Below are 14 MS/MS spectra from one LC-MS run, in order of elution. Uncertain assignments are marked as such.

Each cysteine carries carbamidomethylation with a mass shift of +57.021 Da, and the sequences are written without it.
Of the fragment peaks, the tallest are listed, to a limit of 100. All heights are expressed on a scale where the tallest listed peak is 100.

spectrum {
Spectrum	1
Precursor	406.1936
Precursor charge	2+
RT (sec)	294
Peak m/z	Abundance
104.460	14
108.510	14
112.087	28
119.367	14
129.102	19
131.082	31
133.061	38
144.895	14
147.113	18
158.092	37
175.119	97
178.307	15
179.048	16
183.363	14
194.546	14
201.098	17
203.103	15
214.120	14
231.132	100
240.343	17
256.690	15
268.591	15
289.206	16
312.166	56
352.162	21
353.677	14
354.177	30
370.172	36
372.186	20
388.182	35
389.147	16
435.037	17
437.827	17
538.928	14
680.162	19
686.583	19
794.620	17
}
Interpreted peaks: none made
Plausible peptides: no confident match
Neutral mass: 810.373 Da

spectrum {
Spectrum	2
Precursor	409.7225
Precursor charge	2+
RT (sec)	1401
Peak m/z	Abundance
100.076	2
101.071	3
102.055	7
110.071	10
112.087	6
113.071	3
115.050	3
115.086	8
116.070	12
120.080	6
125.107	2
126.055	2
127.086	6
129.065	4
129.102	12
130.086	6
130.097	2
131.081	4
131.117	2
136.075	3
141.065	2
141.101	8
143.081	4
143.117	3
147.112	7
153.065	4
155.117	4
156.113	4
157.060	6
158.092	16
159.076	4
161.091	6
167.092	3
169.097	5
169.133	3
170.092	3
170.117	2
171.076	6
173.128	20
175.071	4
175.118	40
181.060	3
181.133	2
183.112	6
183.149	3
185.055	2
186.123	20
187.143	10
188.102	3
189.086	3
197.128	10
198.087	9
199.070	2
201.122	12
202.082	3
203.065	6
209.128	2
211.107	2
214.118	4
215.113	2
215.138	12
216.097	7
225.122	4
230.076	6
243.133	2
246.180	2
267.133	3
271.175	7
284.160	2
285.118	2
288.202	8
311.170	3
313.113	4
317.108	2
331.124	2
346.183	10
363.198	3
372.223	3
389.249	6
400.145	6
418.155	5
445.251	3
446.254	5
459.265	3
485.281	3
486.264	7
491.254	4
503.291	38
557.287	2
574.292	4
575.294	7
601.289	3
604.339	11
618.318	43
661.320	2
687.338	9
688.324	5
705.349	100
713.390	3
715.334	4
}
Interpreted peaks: y1 = 175.118, y2 = 288.202, y3 = 389.249, y4 = 503.291, y5 = 618.318, y6 = 705.349, b2 = 201.122, y1-17 = 158.092, y2-17 = 271.175, y3-17 = 372.223, y4-18 = 485.281, y4-17 = 486.264, y5-17 = 601.289, y6-18 = 687.338, y6-17 = 688.324, b2-18 = 183.112, a2 = 173.128, int SD-28 = 175.071, int SD-18 = 185.055, int TI-28 = 187.143, int NT-28 = 188.102, int TI-18 = 197.128, int NT-18 = 198.087, int DN-28 = 202.082, int SD = 203.065, int TI = 215.138, int NT = 216.097, int DN = 230.076, int DNT-18 = 313.113, int SDN = 317.108, int DNT = 331.124, int SDNT = 418.155, imm(R-17) = 112.087
Plausible peptides:
1. ISDNTIR | 98%
Precursor error: +1.3 ppm
Matched intensity: 58%
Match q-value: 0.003
Taxon: Brugia malayi
Neutral mass: 817.430 Da

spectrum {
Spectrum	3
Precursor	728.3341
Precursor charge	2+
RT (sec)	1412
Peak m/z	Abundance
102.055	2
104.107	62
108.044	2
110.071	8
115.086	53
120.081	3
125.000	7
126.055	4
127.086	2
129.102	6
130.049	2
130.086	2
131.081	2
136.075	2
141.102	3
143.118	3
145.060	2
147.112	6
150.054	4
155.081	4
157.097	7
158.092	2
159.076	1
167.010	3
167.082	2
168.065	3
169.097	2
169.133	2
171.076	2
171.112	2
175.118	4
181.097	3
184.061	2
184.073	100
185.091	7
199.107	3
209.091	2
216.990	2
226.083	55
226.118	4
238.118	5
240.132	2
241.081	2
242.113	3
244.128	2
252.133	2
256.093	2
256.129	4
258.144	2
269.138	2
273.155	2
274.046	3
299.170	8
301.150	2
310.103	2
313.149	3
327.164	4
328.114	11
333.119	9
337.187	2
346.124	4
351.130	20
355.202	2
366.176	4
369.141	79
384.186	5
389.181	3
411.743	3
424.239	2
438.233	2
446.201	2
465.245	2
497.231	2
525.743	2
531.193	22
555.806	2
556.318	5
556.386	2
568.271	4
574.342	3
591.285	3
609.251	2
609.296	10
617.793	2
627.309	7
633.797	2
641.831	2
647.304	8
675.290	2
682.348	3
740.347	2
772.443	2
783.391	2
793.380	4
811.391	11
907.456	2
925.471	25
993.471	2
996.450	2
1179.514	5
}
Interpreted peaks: none made
Plausible peptides: no confident match
Neutral mass: 1454.654 Da

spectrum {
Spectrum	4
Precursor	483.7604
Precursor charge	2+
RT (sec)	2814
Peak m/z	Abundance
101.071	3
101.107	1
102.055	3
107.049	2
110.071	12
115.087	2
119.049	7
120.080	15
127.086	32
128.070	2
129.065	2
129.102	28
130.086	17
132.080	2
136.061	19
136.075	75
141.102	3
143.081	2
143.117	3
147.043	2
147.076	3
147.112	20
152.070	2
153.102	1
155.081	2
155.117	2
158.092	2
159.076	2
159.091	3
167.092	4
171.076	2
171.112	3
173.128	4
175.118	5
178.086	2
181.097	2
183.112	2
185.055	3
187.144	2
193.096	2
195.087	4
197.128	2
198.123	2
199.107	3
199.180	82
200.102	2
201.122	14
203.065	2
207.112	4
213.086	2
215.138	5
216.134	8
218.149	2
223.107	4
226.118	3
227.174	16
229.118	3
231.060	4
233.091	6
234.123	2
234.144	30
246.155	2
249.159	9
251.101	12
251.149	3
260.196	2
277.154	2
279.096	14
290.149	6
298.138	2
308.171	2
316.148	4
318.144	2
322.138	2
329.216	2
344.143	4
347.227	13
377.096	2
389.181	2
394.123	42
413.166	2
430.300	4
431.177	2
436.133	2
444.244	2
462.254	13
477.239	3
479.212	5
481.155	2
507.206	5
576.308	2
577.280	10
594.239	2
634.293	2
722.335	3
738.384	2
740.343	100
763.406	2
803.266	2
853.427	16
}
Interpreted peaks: none made
Plausible peptides: unassigned
Neutral mass: 965.506 Da

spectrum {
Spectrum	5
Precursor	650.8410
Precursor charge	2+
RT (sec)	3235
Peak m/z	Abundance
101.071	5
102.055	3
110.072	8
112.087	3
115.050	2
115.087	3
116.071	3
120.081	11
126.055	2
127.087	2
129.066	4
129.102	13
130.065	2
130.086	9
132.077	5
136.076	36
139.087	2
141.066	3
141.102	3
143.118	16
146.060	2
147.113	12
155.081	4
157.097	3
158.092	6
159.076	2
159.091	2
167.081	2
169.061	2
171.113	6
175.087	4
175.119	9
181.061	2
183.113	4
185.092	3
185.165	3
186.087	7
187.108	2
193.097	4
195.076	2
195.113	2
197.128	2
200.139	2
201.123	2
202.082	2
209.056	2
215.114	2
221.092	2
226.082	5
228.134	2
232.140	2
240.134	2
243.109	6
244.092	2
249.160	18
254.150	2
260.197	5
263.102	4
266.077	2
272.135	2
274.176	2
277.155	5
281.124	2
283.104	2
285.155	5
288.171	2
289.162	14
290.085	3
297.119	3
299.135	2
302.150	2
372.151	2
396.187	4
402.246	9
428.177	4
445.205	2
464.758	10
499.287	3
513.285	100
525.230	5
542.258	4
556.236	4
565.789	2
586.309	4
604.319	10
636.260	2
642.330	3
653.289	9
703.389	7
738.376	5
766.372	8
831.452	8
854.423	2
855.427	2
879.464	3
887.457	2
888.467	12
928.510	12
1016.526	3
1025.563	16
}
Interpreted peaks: none made
Plausible peptides: no reliable match
Neutral mass: 1299.667 Da

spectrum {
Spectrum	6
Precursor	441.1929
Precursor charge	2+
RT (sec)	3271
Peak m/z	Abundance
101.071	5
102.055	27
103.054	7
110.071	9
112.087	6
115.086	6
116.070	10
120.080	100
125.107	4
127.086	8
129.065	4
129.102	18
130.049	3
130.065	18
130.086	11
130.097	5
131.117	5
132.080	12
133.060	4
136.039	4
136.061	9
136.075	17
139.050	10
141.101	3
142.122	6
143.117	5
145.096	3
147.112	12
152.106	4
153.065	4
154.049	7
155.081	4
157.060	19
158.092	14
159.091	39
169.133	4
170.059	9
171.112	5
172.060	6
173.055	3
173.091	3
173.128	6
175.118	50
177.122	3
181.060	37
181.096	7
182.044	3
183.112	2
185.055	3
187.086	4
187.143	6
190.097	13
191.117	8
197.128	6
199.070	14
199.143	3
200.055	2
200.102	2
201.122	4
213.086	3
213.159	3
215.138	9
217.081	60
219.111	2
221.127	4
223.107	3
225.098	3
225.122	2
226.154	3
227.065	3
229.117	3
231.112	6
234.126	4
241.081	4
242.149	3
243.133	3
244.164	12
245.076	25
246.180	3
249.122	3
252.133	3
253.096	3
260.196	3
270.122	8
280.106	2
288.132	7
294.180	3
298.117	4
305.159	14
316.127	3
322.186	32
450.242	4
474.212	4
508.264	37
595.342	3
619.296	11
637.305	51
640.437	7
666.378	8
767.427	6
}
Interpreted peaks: none made
Plausible peptides: no reliable match
Neutral mass: 880.371 Da

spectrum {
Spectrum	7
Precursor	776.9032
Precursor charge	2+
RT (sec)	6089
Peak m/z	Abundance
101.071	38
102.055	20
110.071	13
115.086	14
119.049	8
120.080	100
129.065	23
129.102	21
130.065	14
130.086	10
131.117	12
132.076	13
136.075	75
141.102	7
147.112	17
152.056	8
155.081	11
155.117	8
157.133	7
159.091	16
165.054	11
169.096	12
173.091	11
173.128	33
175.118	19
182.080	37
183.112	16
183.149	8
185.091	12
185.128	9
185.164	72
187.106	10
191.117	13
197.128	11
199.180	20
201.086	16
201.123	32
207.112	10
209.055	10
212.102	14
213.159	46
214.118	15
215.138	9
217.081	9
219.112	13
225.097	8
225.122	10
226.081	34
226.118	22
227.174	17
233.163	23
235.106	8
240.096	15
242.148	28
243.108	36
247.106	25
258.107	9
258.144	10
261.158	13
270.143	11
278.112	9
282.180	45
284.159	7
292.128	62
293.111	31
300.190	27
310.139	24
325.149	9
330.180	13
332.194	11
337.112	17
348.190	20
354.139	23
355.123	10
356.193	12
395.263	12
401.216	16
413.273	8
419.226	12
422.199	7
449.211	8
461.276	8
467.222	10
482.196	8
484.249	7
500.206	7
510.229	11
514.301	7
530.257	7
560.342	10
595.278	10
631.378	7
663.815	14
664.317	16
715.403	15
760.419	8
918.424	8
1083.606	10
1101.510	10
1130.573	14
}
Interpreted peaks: none made
Plausible peptides: none found
Neutral mass: 1551.792 Da

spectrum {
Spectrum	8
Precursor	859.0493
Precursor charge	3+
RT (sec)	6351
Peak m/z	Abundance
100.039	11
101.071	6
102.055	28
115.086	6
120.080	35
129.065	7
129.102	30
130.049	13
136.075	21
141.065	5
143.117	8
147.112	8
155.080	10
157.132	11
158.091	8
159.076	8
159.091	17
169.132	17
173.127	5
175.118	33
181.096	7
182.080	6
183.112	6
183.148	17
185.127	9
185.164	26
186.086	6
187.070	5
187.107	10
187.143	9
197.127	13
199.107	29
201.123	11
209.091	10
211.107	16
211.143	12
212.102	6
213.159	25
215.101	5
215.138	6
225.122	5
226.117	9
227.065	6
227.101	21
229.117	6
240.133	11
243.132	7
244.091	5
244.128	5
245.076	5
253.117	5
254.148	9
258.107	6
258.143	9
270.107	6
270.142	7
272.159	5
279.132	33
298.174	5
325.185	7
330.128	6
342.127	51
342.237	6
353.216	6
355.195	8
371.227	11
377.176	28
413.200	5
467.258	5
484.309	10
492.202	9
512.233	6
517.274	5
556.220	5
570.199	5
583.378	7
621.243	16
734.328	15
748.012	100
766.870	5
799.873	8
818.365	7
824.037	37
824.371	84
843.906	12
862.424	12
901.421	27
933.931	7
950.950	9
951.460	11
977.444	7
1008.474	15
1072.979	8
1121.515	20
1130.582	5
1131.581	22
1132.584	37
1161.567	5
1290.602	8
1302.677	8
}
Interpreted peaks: none made
Plausible peptides: unidentified
Neutral mass: 2574.126 Da

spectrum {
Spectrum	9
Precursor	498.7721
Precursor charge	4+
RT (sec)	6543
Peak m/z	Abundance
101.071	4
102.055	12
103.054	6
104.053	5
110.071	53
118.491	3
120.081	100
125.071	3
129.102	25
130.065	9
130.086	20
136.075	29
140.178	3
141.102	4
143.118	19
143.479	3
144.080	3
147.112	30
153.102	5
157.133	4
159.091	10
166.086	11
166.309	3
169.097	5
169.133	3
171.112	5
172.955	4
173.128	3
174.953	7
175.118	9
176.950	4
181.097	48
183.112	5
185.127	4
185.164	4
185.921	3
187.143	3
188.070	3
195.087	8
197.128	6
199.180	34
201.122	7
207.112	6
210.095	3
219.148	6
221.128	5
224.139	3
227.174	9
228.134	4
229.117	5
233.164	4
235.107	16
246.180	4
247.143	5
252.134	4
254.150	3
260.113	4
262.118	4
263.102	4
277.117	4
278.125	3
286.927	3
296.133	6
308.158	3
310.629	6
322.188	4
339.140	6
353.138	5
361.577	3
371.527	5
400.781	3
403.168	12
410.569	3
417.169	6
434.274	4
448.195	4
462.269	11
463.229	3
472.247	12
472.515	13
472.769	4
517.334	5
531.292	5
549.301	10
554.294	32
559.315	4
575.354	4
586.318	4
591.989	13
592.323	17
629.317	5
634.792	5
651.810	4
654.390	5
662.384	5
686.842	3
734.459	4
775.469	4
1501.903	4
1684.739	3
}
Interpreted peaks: none made
Plausible peptides: no confident match
Neutral mass: 1991.059 Da

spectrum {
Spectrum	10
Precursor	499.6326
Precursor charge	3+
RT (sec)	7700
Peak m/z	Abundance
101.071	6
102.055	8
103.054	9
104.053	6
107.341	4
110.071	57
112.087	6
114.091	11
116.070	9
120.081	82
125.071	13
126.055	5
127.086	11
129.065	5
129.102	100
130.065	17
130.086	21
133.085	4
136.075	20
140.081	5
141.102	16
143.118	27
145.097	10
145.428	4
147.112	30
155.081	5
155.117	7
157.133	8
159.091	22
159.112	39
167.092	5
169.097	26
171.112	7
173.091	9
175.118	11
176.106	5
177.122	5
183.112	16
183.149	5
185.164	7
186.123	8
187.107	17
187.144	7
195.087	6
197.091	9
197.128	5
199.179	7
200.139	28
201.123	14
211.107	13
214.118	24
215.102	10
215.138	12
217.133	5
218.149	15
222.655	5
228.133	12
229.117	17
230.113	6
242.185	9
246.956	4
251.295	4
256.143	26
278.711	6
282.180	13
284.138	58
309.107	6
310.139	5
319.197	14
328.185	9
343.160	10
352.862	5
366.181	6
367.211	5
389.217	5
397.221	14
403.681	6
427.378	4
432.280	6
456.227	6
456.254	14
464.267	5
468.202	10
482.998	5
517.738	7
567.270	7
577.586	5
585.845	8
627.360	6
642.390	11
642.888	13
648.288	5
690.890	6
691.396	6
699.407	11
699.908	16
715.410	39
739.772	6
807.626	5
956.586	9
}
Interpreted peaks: y1 = 147.112, y2 = 218.149, y3 = 319.197, y4 = 432.280, y6 = 715.410, y8 = 956.586, y10(2+) = 585.845, y11(2+) = 642.390, y12(2+) = 699.407, b2 = 214.118, y1-18 = 129.102, y1-17 = 130.086, y2-18 = 200.139, y2-17 = 201.123, y12-17(2+) = 690.890, b2-17 = 197.091, a2 = 186.123, imm(W) = 159.091, y11(2+) 13C = 642.888, y12-17(2+) 13C = 691.396, y12(2+) 13C = 699.908
Plausible peptides:
1. VNLDVLKPWITAK | 99%
Precursor error: -0.2 ppm
Matched intensity: 31%
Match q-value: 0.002
Taxon: Brugia malayi
Neutral mass: 1495.876 Da

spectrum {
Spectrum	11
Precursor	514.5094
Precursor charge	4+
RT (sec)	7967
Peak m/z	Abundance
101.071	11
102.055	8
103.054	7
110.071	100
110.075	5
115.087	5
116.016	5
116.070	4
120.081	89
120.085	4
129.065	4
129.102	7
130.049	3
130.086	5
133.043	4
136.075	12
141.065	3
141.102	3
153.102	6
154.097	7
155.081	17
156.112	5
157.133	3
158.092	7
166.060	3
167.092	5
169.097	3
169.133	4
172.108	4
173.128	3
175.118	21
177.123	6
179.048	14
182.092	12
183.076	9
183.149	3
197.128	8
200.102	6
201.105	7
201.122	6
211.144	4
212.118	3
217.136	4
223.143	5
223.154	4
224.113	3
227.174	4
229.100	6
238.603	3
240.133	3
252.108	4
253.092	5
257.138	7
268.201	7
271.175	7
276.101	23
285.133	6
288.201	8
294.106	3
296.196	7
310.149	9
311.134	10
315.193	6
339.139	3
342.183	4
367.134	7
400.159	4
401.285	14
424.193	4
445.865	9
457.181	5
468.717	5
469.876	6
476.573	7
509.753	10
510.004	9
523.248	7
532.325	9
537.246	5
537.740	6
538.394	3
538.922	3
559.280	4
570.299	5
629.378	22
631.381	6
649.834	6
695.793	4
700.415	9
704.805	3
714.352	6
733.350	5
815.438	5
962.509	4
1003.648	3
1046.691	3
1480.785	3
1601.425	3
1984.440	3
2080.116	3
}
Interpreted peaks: none made
Plausible peptides: none found
Neutral mass: 2054.008 Da

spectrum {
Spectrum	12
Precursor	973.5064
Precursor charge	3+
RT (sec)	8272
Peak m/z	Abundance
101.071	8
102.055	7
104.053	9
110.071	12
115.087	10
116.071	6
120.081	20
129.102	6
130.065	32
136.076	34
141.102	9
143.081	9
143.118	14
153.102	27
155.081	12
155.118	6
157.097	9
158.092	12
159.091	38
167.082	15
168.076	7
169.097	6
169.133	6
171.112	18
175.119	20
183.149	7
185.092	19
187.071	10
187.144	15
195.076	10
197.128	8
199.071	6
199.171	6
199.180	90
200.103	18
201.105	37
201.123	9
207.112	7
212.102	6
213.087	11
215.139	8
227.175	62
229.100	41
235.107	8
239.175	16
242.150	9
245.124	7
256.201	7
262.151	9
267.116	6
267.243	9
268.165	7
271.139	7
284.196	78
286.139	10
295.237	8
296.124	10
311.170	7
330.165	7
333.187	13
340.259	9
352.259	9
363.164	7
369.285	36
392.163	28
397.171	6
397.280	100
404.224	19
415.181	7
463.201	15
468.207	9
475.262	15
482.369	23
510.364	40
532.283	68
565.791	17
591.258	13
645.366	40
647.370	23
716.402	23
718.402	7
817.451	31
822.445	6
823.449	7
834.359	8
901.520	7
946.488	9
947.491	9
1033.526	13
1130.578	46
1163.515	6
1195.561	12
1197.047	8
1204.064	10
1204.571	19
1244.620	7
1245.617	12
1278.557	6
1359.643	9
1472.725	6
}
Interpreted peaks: none made
Plausible peptides: unidentified
Neutral mass: 2917.497 Da

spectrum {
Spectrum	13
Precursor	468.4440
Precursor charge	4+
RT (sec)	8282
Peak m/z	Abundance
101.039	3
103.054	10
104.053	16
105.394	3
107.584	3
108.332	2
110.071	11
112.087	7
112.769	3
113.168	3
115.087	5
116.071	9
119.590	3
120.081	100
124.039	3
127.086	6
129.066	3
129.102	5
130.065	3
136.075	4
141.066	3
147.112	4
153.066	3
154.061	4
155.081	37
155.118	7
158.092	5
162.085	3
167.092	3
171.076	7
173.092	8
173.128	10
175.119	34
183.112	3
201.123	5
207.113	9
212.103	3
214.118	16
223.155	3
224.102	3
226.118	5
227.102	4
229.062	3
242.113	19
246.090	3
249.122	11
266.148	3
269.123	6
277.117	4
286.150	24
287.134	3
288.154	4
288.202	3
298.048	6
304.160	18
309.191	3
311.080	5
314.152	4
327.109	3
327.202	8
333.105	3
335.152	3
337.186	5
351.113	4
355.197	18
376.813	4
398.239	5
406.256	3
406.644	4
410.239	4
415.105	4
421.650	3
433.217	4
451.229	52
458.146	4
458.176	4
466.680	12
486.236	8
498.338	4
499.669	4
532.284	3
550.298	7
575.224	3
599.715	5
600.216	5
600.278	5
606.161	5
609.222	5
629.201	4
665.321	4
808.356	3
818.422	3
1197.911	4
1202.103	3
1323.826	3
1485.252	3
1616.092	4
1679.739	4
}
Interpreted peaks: none made
Plausible peptides: unidentified
Neutral mass: 1869.747 Da

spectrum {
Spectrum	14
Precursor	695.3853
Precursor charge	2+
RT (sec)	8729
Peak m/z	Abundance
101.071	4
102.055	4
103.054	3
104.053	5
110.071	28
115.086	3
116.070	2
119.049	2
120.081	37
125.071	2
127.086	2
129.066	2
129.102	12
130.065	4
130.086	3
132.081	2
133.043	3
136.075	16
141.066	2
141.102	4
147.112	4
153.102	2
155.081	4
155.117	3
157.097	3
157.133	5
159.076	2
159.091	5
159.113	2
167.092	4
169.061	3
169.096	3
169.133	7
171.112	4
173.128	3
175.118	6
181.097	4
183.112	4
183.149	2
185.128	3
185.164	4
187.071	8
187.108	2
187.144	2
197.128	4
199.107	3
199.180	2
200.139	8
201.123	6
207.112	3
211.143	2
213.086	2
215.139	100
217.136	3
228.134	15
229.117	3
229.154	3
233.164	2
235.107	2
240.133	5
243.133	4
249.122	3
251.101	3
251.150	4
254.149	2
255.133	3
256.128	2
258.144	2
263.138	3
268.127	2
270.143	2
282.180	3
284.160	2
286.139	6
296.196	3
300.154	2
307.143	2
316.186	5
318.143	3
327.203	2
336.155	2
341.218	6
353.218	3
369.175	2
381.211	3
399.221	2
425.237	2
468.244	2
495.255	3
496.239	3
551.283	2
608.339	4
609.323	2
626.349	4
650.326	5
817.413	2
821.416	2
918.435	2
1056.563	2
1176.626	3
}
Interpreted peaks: y2 = 215.139, y3 = 316.186, b2 = 187.071, b3 = 286.139, b4 = 399.221, b6 = 626.349, y2-18 = 197.128, b2-18 = 169.061, b3-18 = 268.127, b4-18 = 381.211, b5-18 = 495.255, b5-17 = 496.239, b6-18 = 608.339, b6-17 = 609.323, b10-18 = 1056.563, a1 = 102.055, a2 = 159.076, a3 = 258.144, int TSF-18 = 318.143, int VIN = 327.203, int TSF = 336.155, int INL = 341.218, imm(F) = 120.081
Plausible peptides:
1. EGVINLITSFTPV | 95%
Precursor error: +0.7 ppm
Matched intensity: 41%
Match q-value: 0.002
Neutral mass: 1388.756 Da

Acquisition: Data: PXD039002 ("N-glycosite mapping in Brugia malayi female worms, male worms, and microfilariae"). The sample was prepared from Brugia malayi. The sample: material: microfilariae; time: microfilariae; treatment: PNGase F deglycosylation in 18O water; extract: total tryptic peptides (no enrichment). The protease here was trypsin. Spectra were recorded on Q Exactive using HCD fragmentation.